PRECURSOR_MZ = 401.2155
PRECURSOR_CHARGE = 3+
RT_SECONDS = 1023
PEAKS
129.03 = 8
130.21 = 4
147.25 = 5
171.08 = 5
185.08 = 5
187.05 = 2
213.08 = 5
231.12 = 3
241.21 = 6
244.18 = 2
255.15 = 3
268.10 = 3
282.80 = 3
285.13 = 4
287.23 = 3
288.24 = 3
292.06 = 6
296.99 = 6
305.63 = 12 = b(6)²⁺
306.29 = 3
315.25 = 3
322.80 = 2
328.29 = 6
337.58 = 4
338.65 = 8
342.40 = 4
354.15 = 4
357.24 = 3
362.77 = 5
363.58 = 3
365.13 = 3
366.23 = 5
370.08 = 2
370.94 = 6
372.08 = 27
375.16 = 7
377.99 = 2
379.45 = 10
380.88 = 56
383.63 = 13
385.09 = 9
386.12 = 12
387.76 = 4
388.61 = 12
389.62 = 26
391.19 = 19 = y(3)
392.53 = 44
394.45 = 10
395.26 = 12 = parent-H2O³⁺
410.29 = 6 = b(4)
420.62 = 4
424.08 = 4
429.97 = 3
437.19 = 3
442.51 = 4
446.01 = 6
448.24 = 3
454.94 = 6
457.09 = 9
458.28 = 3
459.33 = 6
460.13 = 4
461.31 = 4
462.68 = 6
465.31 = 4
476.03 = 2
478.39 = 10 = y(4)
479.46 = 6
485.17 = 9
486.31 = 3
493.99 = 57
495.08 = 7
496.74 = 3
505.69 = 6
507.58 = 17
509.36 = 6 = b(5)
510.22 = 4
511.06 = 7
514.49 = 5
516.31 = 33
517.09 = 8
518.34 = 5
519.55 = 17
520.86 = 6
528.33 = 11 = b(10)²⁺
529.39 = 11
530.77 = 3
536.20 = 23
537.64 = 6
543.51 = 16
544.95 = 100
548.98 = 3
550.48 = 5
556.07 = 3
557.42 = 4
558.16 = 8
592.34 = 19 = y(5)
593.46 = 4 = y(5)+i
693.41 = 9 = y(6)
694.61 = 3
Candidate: SGKHVTNSPFK (99%)
Mass error: -0.4 ppm; Matched intensity: 12%; Bond coverage: 6 of 10; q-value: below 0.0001; From protein: Filamin-C (Flnc, Q8VHX6); Observed mass: 1200.625 Da; Residues the ladder does not order: S1-H4, P9-F10

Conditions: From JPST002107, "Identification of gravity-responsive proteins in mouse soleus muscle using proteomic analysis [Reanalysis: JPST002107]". Source organism: Mus musculus. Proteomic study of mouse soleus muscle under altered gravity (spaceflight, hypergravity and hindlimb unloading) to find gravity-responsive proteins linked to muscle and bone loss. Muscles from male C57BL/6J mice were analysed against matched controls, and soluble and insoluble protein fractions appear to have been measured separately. Conditions of this sample: strain: C57BL/6J; material: soleus muscle; treatment: hypergravity. Protease for the digest: trypsin. Acquisition instrument: LTQ Orbitrap Elite. Fragment m/z values are accurate only to about 0.5.